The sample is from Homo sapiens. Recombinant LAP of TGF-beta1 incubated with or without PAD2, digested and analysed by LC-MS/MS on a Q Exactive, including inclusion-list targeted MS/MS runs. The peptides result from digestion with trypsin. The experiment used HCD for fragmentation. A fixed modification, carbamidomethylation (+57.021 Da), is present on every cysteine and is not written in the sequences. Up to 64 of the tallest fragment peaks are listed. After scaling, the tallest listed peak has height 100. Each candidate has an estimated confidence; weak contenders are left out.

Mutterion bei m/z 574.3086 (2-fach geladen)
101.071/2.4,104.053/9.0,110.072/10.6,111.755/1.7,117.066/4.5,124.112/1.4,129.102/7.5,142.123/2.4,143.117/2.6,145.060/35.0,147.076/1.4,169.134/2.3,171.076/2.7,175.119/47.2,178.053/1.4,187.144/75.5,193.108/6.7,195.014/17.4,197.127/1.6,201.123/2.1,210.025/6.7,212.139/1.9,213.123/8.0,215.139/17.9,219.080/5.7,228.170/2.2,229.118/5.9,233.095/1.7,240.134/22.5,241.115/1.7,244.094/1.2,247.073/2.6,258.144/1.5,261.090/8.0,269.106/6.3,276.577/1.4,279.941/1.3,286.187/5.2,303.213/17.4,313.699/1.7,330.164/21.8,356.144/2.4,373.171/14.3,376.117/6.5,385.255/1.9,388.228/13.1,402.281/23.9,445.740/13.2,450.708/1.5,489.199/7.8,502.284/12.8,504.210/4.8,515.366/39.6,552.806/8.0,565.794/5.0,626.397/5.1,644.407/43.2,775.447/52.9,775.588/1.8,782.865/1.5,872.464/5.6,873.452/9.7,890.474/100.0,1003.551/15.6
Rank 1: (carb)-TIDMELVKR - high, 99%
Molecular formula: C48H86N14O16S | Calculated monoisotopic mass: 1146.6067 Da | Precursor error: -3.5 ppm | Share of listed intensity explained: 71% | Bond coverage: 8 of 8 | Protein match: Transforming growth factor beta-1 proprotein (TGFB1, P01137) | Neutral mass: 1146.603 Da | Residues whose order the peaks leave open: none
Assignments: imm M = 104.053, a1 = 117.066, b1 = 145.060, y1 = 175.119, int. ID-CO = 201.123, int. DM-CO = 219.080, int. VK = 228.170, int. ID = 229.118, int. ME-CO = 233.095, b2-H2O = 240.134, int. DM = 247.073, b2 = 258.144, int. ME = 261.090, y2-NH3 = 286.187, y2 = 303.213, y5-H2O²⁺ = 313.699, b3 = 373.171, int. DME = 376.117, y3-NH3 = 385.255, y6²⁺ = 388.228, y3 = 402.281, y7²⁺ = 445.740, int. IDME = 489.199, y8²⁺ = 502.284, b4 = 504.210, y4 = 515.366, precursor-NH3²⁺ = 565.794, y5-H2O = 626.397, y5 = 644.407, y6 = 775.447, y7-H2O = 872.464, y7-NH3 = 873.452, y7 = 890.474, y8 = 1003.551